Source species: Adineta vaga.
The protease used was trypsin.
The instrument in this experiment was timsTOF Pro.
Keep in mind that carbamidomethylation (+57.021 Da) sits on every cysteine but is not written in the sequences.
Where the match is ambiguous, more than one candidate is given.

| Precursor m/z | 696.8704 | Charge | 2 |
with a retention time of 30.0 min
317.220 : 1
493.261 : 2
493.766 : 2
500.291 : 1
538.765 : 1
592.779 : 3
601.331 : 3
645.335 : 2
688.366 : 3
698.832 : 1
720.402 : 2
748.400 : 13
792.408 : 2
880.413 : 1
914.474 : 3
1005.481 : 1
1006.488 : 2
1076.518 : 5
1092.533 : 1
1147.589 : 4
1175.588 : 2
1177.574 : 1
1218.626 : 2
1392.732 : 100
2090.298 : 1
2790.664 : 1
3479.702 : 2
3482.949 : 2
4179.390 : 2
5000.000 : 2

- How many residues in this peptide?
  12 amino acid residues.

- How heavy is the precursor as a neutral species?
  Result 1391.726 Da; calc: (m/z − 1.00728) × 2.

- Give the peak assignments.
  * 317.220 = y3
* 645.335 = y6
* 792.408 = y7
* 601.331 = b5
* 748.400 = b6
* 1005.481 = b8
* 1076.518 = b9
* 538.765 = b9^2+
* 1175.588 = b10
* 1218.626 = y11-18
* 720.402 = a6
* 1147.589 = a10
* 688.366 = prec-17^2+
* 1392.732 = prec

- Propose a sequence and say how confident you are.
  {"RTIETFPCAVAK": "almost certain, 99%"}